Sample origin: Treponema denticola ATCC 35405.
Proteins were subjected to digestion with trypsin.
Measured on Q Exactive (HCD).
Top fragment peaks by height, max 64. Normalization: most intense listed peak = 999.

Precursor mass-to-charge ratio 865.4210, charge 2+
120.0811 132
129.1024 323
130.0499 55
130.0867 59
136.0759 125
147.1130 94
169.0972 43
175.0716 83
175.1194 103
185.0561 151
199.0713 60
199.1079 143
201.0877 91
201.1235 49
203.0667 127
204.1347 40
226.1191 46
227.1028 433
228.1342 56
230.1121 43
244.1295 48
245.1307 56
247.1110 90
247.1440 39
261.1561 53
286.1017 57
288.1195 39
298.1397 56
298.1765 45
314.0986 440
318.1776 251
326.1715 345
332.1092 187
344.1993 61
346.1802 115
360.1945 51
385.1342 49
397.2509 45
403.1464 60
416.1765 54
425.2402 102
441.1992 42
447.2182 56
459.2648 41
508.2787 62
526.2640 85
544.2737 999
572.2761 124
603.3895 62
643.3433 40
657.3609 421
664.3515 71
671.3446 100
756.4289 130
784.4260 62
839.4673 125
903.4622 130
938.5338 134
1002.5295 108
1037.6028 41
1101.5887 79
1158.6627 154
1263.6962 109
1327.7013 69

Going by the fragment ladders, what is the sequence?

With m/z 865.4210 and charge 2+, the precursor has a neutral mass of 1728.827 Da.

y-ion ladder, read starting at the C-terminus, from H2O plus a proton (19.018):
y1 147.1130: +128.0952 = K
y2 204.1347: +57.0217 = G
y3 261.1561: +57.0214 = G
y4 318.1776: +57.0215 = G
y5 447.2182: +129.0406 = E
y6 544.2737: +97.0555 = P
y7 657.3609: +113.0872 = L/I
y8 756.4289: +99.0680 = V
y9 903.4622: +147.0333 = M(+15.99)
y10 1002.5295: +99.0673 = V
y? 1327.7013: +325.1718 = residues left unassigned
Beyond the last y ion, up to the whole peptide (MH+): 402.13 = residues left unassigned

b series, read from the N-terminus, starting from a proton (1.007):
b2 203.0667: +202.0594 = a gap (could be A + M, or D + S, in either order)
b3 332.1092: +129.0425 = E
b4 403.1464: +71.0372 = A

Together the steps give [gap 202.0594]EA[gap 325.1718]VM(+15.99)VLPEGGGK, with each open stretch written as its mass. Read L as L or I.

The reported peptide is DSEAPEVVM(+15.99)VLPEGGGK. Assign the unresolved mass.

Gap 202.0594 -> DS (202.059)
Gap 325.1718 -> PEV (325.164)
Whole peptide: calculated 1728.824 Da, measured 1728.827.

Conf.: 0.99
Fragment assignments: y1-H2O at 129.1024 | y1-NH3 at 130.0867 | y1 at 147.1130 | int(AP) at 169.0972 | a2 at 175.0716 | b2-H2O at 185.0561 | int(PE-CO) at 199.1079 | int(EA) at 201.0877 | b2 at 203.0667 | y2 at 204.1347 | int(PE) at 227.1028 | y3-NH3 at 244.1295 | int(VM(+15.99)) at 247.1110 | y3 at 261.1561 | int(SEA) at 288.1195 | int(EAP) at 298.1397 | b3-H2O at 314.0986 | y4 at 318.1776 | int(PEV) at 326.1715 | b3 at 332.1092 | int(VVM(+15.99)) at 346.1802 | int(M(+15.99)VL) at 360.1945 | b4-H2O at 385.1342 | b4 at 403.1464 | int(PEVV) at 425.2402 | y5 at 447.2182 | int(VM(+15.99)VL) at 459.2648 | y6-H2O at 526.2640 | y6 at 544.2737 | int(PEVVM(+15.99)) at 572.2761 | y7 at 657.3609 | y13^2 at 664.3515 | int(PEVVM(+15.99)V) at 671.3446 | y8 at 756.4289 | y9-CH4SO at 839.4673 | y9 at 903.4622 | y10-CH4SO at 938.5338 | y10 at 1002.5295 | y11-CH4SO at 1037.6028 | y13-CH4SO at 1263.6962 | y13 at 1327.7013